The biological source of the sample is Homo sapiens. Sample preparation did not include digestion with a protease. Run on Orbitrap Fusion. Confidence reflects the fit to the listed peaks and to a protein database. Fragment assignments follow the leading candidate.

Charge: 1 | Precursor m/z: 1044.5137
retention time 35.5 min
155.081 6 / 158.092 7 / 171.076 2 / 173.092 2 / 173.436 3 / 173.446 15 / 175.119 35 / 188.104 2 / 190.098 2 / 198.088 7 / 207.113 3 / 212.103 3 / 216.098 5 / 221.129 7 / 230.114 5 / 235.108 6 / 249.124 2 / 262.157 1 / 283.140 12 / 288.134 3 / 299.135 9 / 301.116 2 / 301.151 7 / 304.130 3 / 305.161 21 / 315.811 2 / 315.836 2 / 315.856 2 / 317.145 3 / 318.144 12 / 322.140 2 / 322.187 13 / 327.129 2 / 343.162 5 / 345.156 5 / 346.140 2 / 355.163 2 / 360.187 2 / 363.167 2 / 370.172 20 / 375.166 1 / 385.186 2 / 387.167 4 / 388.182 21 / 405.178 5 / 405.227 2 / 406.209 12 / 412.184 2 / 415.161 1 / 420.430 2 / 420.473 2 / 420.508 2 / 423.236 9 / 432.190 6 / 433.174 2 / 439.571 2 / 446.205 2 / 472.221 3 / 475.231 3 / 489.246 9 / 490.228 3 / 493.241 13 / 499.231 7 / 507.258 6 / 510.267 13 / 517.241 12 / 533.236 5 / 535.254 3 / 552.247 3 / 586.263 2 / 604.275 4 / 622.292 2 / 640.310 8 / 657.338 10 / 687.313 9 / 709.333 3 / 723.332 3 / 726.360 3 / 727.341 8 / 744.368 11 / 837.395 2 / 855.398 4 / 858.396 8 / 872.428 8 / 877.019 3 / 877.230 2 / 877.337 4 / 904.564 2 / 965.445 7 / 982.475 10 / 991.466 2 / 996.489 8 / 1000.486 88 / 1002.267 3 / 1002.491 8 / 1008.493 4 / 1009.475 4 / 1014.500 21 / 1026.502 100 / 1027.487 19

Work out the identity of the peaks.
  173.092 b2
  175.119 y1
  188.104 internal QS-CO
  198.088 internal QS-H2O
  207.113 internal SF-CO
  212.103 internal TQ-H2O
  216.098 internal QS
  221.129 internal TF-CO
  230.114 internal TQ
  235.108 internal SF
  249.124 internal TF
  299.135 internal TQS-H2O
  301.151 b3
  304.130 internal SFS-H2O
  317.145 internal TQS
  322.140 internal SFS
  322.187 y2
  345.156 internal QSF-H2O
  360.187 a4
  363.167 internal QSF
  370.172 b4-H2O
  388.182 b4
  405.227 y3-H2O
  423.236 y3
  493.241 y4-NH3
  507.258 a5
  510.267 y4
  517.241 b5-H2O
  535.254 b5
  604.275 b6-H2O
  622.292 b6
  640.310 y5-NH3
  657.338 y5
  723.332 b7
  726.360 y6-H2O
  727.341 y6-NH3
  744.368 y6
  855.398 y7-NH3
  872.428 y7
  1026.502 p-H2O
  1027.487 p-NH3

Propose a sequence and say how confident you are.
ATQSFSTFR, very strong, 99%